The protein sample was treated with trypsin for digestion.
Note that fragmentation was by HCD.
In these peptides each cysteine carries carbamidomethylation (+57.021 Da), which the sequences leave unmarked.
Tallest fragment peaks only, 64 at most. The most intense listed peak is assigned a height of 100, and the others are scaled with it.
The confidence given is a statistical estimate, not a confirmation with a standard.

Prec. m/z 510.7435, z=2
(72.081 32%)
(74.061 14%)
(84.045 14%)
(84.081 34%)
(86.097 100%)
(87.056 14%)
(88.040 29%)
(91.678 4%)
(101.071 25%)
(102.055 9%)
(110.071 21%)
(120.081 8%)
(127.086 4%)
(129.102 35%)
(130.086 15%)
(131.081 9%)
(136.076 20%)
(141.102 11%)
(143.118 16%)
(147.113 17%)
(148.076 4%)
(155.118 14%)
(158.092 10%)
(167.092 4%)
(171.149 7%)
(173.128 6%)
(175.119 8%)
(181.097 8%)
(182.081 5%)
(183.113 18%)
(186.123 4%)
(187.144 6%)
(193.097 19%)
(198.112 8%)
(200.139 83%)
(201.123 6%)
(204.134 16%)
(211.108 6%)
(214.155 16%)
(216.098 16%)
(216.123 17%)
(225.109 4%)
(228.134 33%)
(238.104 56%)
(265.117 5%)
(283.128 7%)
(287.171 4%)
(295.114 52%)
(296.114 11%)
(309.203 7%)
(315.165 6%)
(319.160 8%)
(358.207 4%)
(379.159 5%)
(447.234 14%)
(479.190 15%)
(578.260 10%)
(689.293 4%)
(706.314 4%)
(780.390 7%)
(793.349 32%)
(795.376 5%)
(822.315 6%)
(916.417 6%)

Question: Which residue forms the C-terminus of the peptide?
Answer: Lysine (K)

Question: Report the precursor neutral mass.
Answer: Neutral mass: 1019.472 Da; formula: (m/z − 1.00728) × 2.

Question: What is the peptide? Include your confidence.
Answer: NLSQVCDGK, high

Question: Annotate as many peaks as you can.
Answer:
72.081 imm V
84.045 imm Q-NH3
84.081 imm K-NH3
86.097 imm L/I
87.056 a1
88.040 imm D
101.071 imm Q
129.102 y1-H2O
130.086 y1-NH3
147.113 y1
186.123 y2-H2O
200.139 a2
204.134 y2
211.108 b2-NH3
228.134 b2
287.171 a3
315.165 b3
319.160 y3
479.190 y4
578.260 y5
689.293 y6-NH3
706.314 y6
793.349 y7

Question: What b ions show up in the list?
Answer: b2 and b3.